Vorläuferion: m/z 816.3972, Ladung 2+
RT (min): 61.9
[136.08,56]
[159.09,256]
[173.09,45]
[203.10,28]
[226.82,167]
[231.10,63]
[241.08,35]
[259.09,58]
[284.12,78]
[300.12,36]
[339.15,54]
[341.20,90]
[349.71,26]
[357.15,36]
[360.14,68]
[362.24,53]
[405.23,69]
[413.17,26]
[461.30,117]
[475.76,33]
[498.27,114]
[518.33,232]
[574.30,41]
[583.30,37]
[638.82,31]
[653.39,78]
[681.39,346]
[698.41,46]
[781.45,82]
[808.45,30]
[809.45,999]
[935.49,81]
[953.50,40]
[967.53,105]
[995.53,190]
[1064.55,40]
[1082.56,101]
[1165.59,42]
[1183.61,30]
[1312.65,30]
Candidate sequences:
1. [TMTpro]-GVGYQWSTEEAT | 99%
PTMs: a TMTpro tag on the N-terminus; Bond coverage: 9 of 11; Measured neutral mass: 1630.780 Da; Residues the ladder does not order: E10-T12
Explained peaks: Imm-Y (136.08); Imm-W (159.09); y2-H2O (173.09); internal-TE-CO (203.10); internal-TE (231.10); internal-EE-H2O (241.08); internal-EE (259.09); internal-TEE (360.14); b1 (362.24); b2 (461.30); b3 (518.33); a4 (653.39); b4 (681.39); a5 (781.45); b5 (809.45); a6 (967.53); b6 (995.53); b7-H2O (1064.55); b7 (1082.56); b8-H2O (1165.59); b8 (1183.61); b9 (1312.65)

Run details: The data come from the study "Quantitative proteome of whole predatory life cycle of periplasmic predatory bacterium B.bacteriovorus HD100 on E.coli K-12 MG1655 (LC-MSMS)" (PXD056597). The biological material was derived from Bdellovibrio bacteriovorus HD100. The sample: strain: HD100 and K-12 MG1655; material: cell pellet; genotype: wild type; medium: Ca/HEPES buffer. Proteolysis was carried out with trypsin. The instrument used was Orbitrap Fusion Lumos.